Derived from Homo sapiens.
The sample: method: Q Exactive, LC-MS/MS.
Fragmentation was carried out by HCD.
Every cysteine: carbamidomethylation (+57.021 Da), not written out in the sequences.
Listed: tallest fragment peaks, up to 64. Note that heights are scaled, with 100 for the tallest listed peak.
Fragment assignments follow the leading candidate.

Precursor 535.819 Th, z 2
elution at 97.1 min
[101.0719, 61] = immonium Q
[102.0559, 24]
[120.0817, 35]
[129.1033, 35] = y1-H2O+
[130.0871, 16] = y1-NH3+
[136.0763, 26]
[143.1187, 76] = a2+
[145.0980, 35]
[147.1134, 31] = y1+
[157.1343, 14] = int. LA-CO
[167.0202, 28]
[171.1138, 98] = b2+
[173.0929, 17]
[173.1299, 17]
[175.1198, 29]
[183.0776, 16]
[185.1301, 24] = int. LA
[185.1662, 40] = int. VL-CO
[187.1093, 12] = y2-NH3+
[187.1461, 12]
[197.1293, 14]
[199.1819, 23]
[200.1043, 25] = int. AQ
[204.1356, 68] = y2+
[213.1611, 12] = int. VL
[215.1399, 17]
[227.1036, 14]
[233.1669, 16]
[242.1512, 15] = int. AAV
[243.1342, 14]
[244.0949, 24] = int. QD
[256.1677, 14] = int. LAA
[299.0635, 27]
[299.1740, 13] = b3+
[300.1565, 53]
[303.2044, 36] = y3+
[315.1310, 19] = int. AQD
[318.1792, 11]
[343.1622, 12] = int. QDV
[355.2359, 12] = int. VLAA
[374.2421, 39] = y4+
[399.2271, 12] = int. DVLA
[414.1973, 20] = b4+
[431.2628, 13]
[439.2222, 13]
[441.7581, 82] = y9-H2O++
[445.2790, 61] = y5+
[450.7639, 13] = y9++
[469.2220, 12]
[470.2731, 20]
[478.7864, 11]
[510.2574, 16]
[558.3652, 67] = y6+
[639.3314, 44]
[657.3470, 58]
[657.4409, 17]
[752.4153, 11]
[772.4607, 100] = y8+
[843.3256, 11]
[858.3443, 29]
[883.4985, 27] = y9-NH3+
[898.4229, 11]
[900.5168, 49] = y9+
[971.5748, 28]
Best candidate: VAQDVLAAVGK [confident]
Modified residues: none; Molecular formula: C47H83N13O15; Calculated mass: 1069.6132 Da; Bonds covered: 9 of 10; Observed mass: 1069.623 Da